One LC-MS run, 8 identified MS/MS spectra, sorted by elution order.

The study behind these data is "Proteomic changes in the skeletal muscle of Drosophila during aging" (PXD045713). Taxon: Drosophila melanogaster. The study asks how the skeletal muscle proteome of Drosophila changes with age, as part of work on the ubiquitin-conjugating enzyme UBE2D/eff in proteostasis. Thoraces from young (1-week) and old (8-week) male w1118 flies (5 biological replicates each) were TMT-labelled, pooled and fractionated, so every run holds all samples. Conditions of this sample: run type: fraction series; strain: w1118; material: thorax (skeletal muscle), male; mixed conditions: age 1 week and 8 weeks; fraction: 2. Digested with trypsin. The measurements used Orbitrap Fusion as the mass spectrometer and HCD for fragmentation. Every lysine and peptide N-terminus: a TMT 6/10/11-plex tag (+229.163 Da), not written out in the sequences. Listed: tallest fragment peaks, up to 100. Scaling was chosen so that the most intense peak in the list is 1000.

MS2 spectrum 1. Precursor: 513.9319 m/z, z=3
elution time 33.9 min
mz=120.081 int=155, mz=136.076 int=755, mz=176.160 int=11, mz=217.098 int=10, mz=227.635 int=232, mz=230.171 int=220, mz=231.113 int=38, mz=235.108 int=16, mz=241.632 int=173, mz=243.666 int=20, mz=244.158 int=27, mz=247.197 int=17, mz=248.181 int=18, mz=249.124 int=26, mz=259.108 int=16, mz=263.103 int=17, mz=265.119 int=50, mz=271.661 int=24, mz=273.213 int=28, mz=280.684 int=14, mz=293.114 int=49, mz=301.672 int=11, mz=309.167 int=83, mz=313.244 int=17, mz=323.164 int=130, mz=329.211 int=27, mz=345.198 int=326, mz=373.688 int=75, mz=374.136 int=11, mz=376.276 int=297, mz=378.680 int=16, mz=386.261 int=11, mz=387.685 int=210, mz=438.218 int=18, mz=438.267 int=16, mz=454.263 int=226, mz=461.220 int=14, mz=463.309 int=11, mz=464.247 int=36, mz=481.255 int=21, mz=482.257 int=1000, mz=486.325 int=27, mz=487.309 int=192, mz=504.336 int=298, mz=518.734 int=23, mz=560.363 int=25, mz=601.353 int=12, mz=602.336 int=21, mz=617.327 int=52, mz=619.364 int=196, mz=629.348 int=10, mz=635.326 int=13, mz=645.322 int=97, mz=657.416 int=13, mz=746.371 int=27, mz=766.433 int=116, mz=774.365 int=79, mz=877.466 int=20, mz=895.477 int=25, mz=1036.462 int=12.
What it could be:
  DHYEFDQK	0.99
Calculated mass: 1538.7771 Da | Error: -2.1 ppm | Bonds covered: 7 of 7 | Residues the ladder does not order: none
Fragment assignments:
mz,ion
120.08,imm(F)
136.08,imm(Y)
230.17,intact tag
235.11,internal-FD-CO
241.63,b2 2+
244.16,y2-NH3 2+
263.10,internal-FD
265.12,internal-YE-CO
293.11,internal-YE
301.67,y3-NH3 2+
323.16,b3 2+
345.20,b1
376.28,y1
378.68,b4-H2O 2+
387.69,b4 2+
454.26,a2
461.22,b5 2+
464.25,b2-H2O
482.26,b2
486.33,y2-H2O
487.31,y2-NH3
504.34,y2
518.73,b6 2+
601.35,y3-H2O
602.34,y3-NH3
617.33,a3
619.36,y3
645.32,b3
746.37,a4
766.43,y4
774.37,b4
877.47,y5-H2O
895.48,y5
1036.46,b6

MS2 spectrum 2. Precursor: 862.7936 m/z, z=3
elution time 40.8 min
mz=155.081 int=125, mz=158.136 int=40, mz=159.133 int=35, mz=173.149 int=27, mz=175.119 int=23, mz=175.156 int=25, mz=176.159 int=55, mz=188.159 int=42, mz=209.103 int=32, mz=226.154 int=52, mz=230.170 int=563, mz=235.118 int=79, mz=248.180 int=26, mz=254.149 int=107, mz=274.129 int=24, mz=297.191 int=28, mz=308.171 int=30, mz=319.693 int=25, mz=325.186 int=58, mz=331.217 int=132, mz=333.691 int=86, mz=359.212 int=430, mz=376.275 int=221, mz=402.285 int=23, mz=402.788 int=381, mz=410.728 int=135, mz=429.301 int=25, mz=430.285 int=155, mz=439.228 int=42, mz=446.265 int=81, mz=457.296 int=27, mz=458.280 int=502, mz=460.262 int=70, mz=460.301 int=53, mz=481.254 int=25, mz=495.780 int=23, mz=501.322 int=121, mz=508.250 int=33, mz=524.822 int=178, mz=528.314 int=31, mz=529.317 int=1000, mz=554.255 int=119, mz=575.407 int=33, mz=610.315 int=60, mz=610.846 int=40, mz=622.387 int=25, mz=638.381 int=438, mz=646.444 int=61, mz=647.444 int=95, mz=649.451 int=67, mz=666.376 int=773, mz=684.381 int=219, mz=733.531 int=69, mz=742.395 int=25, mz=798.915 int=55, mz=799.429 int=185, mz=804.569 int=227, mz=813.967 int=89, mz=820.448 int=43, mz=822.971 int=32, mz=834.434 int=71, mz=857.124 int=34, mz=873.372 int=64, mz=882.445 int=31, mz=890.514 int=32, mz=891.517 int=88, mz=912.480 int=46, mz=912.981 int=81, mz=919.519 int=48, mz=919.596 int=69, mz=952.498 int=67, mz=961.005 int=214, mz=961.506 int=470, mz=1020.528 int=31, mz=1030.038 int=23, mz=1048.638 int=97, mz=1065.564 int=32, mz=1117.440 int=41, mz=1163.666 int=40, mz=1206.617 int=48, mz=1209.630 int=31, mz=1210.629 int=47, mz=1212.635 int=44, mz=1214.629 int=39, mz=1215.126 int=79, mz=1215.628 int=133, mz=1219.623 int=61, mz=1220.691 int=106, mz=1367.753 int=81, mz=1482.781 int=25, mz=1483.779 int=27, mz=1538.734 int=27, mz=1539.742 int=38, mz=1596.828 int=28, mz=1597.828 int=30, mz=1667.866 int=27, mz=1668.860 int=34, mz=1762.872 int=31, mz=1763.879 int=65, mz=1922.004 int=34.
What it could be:
  EVAHPGVANDFGDEDAKK	0.99
Calculated mass: 2585.3694 Da | Error: -4.0 ppm | Bonds covered: 17 of 17 | Residues the ladder does not order: none
Fragment assignments:
mz,ion
155.08,internal-PG
209.10,internal-AH
230.17,intact tag
235.12,internal-HP
254.15,internal-PGV
308.17,internal-VAH
325.19,internal-PGVA
331.22,a1
333.69,b4 2+
359.21,b1
376.28,y1
402.79,y3 2+
410.73,b6 2+
429.30,internal-AK
430.29,a2
439.23,internal-PGVAN
458.28,b2
460.26,b7 2+
460.30,y4 2+
495.78,b8 2+
501.32,a3
524.82,y5 2+
529.32,b3
554.26,internal-PGVAND
610.32,b10 2+
610.85,y7 2+
638.38,a4
666.38,b4
684.38,y8 2+
733.53,y2
798.92,y10 2+
804.57,y3
820.45,b6
834.43,y11 2+
857.12,precursor-NH3 3+
891.52,a7
912.48,y13 2+
912.98,y13 2+ M+1
919.52,b7
919.60,y4
952.50,y14-NH3 2+
961.01,y14 2+
961.51,y14 2+ M+1
1020.53,y15-H2O 2+
1048.64,y5
1163.67,y6
1219.62,b10
1220.69,y7
1367.75,y8
1482.78,y9
1483.78,y9 M+1
1538.73,b13
1539.74,b13 M+1
1596.83,y10
1597.83,y10 M+1
1667.87,y11
1668.86,y11 M+1

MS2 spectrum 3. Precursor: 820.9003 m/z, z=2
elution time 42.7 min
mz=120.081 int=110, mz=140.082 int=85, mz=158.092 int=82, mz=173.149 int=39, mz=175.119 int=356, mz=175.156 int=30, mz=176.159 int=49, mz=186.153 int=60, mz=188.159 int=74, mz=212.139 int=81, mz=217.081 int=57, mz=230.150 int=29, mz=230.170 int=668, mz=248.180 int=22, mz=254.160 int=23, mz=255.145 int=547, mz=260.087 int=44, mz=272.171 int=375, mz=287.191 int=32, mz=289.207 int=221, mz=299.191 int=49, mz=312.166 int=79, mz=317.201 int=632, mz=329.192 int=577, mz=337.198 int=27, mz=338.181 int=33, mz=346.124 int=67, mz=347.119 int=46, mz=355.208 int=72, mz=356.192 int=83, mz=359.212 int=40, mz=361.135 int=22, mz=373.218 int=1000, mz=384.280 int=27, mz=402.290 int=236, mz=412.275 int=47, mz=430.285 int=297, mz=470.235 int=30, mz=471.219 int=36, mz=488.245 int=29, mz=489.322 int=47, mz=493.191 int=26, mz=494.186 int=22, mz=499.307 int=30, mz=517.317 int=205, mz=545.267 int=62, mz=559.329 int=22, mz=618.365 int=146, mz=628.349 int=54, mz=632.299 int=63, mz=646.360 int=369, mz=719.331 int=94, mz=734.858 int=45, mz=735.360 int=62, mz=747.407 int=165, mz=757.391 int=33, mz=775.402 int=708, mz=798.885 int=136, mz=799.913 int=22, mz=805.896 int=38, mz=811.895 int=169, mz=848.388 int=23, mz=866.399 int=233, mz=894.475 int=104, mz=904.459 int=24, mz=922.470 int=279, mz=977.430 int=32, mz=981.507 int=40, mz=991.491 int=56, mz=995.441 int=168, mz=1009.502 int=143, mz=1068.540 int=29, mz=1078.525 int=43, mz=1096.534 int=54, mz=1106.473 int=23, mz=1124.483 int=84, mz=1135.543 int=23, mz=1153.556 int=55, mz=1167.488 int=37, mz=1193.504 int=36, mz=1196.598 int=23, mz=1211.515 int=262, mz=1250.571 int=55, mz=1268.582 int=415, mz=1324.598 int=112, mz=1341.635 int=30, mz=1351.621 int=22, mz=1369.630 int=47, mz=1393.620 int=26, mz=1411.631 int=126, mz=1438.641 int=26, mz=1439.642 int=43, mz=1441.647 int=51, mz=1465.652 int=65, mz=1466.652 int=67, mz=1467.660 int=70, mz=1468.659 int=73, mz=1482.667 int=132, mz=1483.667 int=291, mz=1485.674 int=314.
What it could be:
  SISEEFSSGDTPR	0.99
Calculated mass: 1639.7892 Da | Error: -1.9 ppm | Bonds covered: 12 of 12 | Residues the ladder does not order: none
Fragment assignments:
mz,ion
120.08,imm(F)
158.09,y1-NH3
175.12,y1
217.08,internal-SE
230.17,intact tag
254.16,y2-H2O
255.15,y2-NH3
260.09,internal-SGD
272.17,y2
289.21,a1
317.20,b1
346.12,internal-SEE
347.12,internal-SSGD
355.21,y3-H2O
356.19,y3-NH3
361.14,internal-SGDT
373.22,y3
402.29,a2
412.28,b2-H2O
430.29,b2
470.24,y4-H2O
471.22,y4-NH3
488.25,y4
489.32,a3
493.19,internal-SEEF
499.31,b3-H2O
517.32,b3
545.27,y5
618.37,a4
628.35,b4-H2O
632.30,y6
646.36,b4
719.33,y7
747.41,a5
757.39,b5-H2O
775.40,b5
811.90,precursor-H2O 2+
848.39,y8-H2O
866.40,y8
894.48,a6
904.46,b6-H2O
922.47,b6
977.43,y9-H2O
981.51,a7
991.49,b7-H2O
995.44,y9
1009.50,b7
1068.54,a8
1078.53,b8-H2O
1096.53,b8
1106.47,y10-H2O
1124.48,y10
1135.54,b9-H2O
1153.56,b9
1193.50,y11-H2O
1211.52,y11
1250.57,b10-H2O
1268.58,b10
1324.60,y12
1341.64,a11
1351.62,b11-H2O
1369.63,b11

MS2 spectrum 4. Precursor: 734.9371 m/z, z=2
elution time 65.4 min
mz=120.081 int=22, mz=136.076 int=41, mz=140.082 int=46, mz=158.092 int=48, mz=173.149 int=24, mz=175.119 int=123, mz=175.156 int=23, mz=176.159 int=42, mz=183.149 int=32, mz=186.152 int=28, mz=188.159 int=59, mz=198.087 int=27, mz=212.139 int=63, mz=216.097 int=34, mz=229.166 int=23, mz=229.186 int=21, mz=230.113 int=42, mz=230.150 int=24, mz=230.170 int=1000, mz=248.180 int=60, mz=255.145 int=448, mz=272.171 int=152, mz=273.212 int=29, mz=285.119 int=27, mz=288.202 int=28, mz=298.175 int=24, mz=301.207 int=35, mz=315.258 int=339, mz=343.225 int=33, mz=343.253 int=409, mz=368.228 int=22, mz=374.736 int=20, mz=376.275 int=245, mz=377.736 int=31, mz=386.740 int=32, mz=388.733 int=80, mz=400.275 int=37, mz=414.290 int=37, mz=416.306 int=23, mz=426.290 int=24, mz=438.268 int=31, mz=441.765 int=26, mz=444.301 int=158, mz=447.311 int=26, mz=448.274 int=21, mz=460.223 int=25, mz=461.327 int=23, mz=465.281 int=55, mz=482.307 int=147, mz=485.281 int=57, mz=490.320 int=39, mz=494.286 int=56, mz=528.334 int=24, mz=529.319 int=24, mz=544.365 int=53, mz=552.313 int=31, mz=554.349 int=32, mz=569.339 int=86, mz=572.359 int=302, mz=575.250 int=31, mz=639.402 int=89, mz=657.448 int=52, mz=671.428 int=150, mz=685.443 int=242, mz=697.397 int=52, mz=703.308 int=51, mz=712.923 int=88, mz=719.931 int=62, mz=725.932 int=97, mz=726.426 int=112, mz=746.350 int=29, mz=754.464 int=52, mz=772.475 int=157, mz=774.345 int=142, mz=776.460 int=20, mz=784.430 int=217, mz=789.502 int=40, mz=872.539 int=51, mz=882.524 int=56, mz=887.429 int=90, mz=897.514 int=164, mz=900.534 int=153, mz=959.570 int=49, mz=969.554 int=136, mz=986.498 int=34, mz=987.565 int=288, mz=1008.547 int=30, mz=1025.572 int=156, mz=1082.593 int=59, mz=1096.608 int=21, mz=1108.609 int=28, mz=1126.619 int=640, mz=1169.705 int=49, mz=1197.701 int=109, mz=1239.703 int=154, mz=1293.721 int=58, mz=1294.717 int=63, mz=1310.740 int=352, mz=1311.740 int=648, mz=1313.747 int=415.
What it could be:
  ITQLSQSPLPR	0.99
Calculated mass: 1467.8612 Da | Error: -1.1 ppm | Bonds covered: 9 of 10 | Residues the ladder does not order: P8-L9
Fragment assignments:
mz,ion
158.09,y1-NH3
175.12,y1
198.09,internal-SQ-H2O
216.10,internal-SQ
230.11,internal-TQ
230.17,intact tag
255.15,y2-NH3
272.17,y2
298.18,internal-SPL
315.26,a1
343.25,b1
368.23,y3-NH3
416.31,a2
426.29,b2-H2O
444.30,b2
465.28,y4-NH3
482.31,y4
544.37,a3
552.31,y5-NH3
554.35,b3-H2O
569.34,y5
572.36,b3
657.45,a4
685.44,b4
697.40,y6
725.93,precursor-H2O 2+
726.43,precursor-NH3 2+
754.46,b5-H2O
772.48,b5
784.43,y7
872.54,a6
882.52,b6-H2O
897.51,y8
900.53,b6
959.57,a7
969.55,b7-H2O
987.57,b7
1008.55,y9-NH3
1025.57,y9
1108.61,y10-H2O
1126.62,y10
1169.71,a9
1197.70,b9

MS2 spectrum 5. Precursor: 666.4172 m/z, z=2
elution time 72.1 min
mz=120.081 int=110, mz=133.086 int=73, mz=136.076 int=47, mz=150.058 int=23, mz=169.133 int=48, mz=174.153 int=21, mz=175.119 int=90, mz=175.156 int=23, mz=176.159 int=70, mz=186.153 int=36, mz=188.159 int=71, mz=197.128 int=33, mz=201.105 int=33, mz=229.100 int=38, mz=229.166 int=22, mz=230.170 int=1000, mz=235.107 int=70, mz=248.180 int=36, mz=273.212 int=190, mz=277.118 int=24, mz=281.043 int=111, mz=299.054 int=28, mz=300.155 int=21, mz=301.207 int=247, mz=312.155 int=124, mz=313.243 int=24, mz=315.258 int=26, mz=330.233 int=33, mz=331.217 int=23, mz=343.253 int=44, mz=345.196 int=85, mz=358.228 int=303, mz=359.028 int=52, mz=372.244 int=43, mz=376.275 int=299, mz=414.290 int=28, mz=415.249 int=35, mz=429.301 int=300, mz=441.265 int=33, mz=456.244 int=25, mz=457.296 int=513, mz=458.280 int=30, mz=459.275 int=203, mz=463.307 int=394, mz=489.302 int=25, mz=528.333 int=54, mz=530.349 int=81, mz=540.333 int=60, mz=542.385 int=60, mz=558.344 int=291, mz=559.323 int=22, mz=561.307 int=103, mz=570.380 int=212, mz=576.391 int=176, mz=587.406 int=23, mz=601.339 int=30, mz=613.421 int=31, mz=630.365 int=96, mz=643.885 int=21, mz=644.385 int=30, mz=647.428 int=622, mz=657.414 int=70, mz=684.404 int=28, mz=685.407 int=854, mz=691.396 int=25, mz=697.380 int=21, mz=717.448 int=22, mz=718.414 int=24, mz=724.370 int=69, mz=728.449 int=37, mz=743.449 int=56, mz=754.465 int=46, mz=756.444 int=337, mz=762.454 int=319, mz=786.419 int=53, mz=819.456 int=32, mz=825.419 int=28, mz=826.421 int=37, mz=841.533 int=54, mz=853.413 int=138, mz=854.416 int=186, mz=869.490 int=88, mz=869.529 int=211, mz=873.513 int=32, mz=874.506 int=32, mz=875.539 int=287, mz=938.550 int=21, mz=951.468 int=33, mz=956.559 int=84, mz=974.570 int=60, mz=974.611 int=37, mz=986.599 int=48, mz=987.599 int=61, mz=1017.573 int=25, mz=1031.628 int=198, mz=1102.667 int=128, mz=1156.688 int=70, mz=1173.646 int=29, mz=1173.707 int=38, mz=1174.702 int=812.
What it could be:
  AGVIDALSK	0.99
Calculated mass: 1330.8226 Da | Error: -2.1 ppm | Bonds covered: 8 of 8 | Residues the ladder does not order: none
Fragment assignments:
mz,ion
230.17,intact tag
273.21,a1
300.16,internal-IDA
301.21,b1
330.23,a2
358.23,b2
376.28,y1
429.30,a3
457.30,b3
463.31,y2
542.39,a4
570.38,b4
576.39,y3
647.43,y4
657.41,precursor-H2O 2+
685.41,b5
728.45,a6
756.44,b6
762.45,y5
841.53,a7
869.53,b7
875.54,y6
938.55,b8-H2O
956.56,b8
974.61,y7
1031.63,y8

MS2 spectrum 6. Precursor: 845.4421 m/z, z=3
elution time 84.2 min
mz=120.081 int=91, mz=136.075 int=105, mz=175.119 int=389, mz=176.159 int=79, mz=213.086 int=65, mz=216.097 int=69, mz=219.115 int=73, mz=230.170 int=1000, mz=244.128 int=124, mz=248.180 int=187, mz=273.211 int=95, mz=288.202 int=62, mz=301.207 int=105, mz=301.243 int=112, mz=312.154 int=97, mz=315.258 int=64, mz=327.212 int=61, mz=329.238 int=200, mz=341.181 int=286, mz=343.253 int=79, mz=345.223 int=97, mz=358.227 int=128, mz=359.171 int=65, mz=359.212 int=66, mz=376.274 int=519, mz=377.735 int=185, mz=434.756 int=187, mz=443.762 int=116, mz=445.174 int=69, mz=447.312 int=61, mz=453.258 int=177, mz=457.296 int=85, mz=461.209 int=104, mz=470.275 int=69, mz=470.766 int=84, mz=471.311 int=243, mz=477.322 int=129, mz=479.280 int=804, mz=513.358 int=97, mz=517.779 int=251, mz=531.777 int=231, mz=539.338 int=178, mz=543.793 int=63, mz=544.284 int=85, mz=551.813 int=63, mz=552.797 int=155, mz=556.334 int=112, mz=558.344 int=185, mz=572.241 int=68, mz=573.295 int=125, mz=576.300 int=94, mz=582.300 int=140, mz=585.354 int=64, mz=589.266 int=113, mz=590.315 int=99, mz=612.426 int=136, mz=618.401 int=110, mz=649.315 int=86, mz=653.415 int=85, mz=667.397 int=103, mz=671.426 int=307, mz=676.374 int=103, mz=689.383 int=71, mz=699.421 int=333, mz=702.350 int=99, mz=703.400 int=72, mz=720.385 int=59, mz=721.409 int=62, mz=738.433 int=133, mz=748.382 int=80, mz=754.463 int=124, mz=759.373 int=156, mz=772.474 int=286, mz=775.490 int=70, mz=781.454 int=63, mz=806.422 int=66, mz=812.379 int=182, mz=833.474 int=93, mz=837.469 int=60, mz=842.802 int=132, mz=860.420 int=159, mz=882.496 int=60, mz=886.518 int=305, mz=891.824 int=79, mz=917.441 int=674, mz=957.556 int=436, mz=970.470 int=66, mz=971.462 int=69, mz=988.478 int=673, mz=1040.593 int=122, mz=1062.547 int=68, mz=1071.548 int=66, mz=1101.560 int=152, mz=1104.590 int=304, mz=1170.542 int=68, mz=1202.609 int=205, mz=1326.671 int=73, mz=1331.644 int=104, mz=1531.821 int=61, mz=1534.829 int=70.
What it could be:
  QISLTNAM(+15.99)VETLAGTGIQGNDR	0.99
Calculated mass: 2533.3009 Da | Error: +1.4 ppm | Bonds covered: 19 of 21 | Residues the ladder does not order: G19-D21
Fragment assignments:
mz,ion
175.12,y1
216.10,internal-GTG
230.17,intact tag
358.23,b1
461.21,y4
471.31,b2
558.34,b3
572.24,y5-NH3
589.27,y5
653.42,b4-H2O
671.43,b4
702.35,y6
754.46,b5-H2O
759.37,y7
772.47,b5
860.42,y8
886.52,b6
917.44,y9
957.56,b7
970.47,y10-H2O
988.48,y10
1040.59,b8-CH4SO
1101.56,y11
1104.59,b8
1202.61,y12
1331.64,y13

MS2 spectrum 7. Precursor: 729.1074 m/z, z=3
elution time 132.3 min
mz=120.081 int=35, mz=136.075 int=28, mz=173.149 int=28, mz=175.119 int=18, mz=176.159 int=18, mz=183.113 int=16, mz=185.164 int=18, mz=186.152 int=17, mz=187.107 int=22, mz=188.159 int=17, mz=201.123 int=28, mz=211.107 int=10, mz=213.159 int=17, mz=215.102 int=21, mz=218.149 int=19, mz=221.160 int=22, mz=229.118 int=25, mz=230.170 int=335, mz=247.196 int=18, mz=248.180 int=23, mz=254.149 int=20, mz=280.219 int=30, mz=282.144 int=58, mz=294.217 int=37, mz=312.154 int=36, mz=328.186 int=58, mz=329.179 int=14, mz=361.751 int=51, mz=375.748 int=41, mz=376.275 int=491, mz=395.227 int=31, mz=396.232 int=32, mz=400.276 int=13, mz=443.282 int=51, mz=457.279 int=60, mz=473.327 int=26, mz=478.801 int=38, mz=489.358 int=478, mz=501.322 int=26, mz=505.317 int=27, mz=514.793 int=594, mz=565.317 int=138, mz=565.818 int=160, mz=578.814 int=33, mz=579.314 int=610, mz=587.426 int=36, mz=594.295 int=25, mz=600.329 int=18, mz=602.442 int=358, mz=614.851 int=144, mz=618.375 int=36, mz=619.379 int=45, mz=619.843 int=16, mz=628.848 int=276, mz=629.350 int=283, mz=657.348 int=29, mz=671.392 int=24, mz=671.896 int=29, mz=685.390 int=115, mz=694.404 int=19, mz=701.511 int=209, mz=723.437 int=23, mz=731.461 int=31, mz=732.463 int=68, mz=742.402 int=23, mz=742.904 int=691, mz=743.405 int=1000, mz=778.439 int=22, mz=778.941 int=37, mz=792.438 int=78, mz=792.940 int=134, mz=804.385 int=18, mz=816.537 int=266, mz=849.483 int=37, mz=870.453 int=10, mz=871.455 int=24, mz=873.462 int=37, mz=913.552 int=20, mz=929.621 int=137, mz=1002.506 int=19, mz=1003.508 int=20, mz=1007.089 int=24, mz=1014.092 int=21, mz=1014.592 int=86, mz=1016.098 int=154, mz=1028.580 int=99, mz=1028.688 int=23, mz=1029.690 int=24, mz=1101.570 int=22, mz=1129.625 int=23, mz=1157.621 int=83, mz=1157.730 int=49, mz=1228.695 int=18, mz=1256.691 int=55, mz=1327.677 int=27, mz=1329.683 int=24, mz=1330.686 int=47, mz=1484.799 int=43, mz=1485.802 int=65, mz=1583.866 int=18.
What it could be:
  KYYDEVLDVLLK	0.99
Calculated mass: 2184.3014 Da | Error: -0.5 ppm | Bonds covered: 11 of 11 | Residues the ladder does not order: none
Fragment assignments:
mz,ion
136.08,imm(Y)
185.16,internal-VL-CO
187.11,internal-DV-CO
201.12,internal-EV-CO
211.11,internal-EV-H2O
213.16,internal-VL
215.10,internal-DV
229.12,internal-EV
230.17,intact tag
294.22,b1 2+
328.19,internal-VLD
375.75,b2 2+
376.28,y1
457.28,b3 2+
489.36,y2
514.79,b4 2+
579.31,b5 2+
587.43,b1
602.44,y3
619.84,b6-H2O 2+
628.85,b6 2+
629.35,b6 2+ M+1
685.39,b7 2+
701.51,y4
723.44,precursor-NH3 3+
742.90,b8 2+
743.41,b8 2+ M+1
792.44,b9 2+
792.94,b9 2+ M+1
816.54,y5
913.55,b3
929.62,y6
1028.58,b4
1028.69,y7
1029.69,y7 M+1
1129.63,a5
1157.62,b5
1157.73,y8
1228.70,a6
1256.69,b6
1484.80,b8
1485.80,b8 M+1
1583.87,b9

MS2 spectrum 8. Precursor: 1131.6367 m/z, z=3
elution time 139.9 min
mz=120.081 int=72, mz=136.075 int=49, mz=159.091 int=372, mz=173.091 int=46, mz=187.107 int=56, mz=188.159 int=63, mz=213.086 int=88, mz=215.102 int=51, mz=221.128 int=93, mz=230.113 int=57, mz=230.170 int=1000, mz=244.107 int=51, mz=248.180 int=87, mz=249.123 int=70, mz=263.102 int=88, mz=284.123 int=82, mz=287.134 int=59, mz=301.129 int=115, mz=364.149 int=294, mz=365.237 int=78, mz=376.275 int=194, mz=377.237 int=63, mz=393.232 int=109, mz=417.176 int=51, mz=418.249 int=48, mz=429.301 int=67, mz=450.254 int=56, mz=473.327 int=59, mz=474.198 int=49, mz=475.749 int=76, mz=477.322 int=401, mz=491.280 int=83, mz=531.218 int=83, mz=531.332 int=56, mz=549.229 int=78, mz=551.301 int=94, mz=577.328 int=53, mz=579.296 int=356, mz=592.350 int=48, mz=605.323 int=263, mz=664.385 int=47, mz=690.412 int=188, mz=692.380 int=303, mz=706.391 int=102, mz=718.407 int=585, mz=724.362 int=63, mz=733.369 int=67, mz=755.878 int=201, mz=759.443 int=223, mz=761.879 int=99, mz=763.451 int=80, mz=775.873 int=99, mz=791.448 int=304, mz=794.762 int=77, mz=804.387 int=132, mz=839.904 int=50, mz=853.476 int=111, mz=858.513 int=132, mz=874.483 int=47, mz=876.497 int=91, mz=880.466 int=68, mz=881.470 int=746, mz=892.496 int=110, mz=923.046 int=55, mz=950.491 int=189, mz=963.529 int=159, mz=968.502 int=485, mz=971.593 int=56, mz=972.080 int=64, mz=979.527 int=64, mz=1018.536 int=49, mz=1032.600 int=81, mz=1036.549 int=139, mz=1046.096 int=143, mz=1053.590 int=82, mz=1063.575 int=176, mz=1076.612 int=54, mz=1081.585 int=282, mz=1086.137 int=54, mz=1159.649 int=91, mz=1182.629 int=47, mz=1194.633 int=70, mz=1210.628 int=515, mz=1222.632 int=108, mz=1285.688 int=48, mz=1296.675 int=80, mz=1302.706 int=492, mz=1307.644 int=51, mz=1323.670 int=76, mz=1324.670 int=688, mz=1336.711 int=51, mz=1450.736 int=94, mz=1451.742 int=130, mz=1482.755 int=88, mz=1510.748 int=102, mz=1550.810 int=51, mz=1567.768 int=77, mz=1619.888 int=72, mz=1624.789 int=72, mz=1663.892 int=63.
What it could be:
  YGELVTSGWIDVLAKPEISGLNDTK	0.99
Calculated mass: 3391.8848 Da | Error: +1.0 ppm | Bonds covered: 18 of 24 | Residues the ladder does not order: I10-D11, V12-K15, P16-E17, G20-L21
Fragment assignments:
mz,ion
136.08,imm(Y)
159.09,imm(W)
230.17,intact tag
365.24,a1
376.28,y1
393.23,b1
450.25,b2
477.32,y2
551.30,a3
579.30,b3
592.35,y3
664.39,a4
692.38,b4
706.39,y4
763.45,a5
791.45,b5
874.48,b6-H2O
876.50,y6
892.50,b6
963.53,y7
972.08,y14 2+
979.53,b7
1018.54,b8-H2O
1036.55,b8
1046.10,b15 2+
1076.61,y8
1086.14,y16 2+
1194.63,a9
1222.63,b9
1285.69,y10-NH3
1302.71,y10
1450.74,b11
1451.74,b11 M+1